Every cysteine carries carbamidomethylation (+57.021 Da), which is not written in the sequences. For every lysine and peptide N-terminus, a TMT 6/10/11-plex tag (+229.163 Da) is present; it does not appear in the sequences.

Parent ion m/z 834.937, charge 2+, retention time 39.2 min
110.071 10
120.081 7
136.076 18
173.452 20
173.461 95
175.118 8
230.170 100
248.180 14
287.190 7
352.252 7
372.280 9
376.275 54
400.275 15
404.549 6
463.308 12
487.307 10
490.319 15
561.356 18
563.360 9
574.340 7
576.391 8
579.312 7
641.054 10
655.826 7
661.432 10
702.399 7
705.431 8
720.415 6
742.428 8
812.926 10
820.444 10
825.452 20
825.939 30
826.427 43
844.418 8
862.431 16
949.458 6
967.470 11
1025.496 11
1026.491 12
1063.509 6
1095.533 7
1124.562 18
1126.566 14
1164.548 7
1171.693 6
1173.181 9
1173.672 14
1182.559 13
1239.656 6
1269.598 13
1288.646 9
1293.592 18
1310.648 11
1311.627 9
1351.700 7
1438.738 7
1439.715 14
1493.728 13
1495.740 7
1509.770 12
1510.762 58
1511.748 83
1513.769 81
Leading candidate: GLSSQCSNTEK
Match probability: 0.99
Chemical formula: C62[13C]8H119N17[15N]2O25S
Calculated monoisotopic mass: 1667.8554 Da
Precursor neutral mass: 1667.859 Da
Labelled peaks: whole tag = 230.170; b1 = 287.190; a2 = 372.280; y1 = 376.275; b2 = 400.275; b3 = 487.307; b4 = 574.340; b5 = 702.399; y4 = 720.415; parent-H2O^2 = 825.939; parent-NH3^2 = 826.427; b6-H2O = 844.418; b6 = 862.431; b7 = 949.458; y6 = 967.470; b8 = 1063.509; y7 = 1095.533; b9 = 1164.548; y8 = 1182.559; y9 = 1269.598; b10 = 1293.592

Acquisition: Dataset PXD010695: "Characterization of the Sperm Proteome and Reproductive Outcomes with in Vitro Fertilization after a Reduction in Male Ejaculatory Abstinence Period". organism=Homo sapiens. The peptides come from proteins digested with trypsin. Spectra from Orbitrap Fusion, fragmentation method HCD.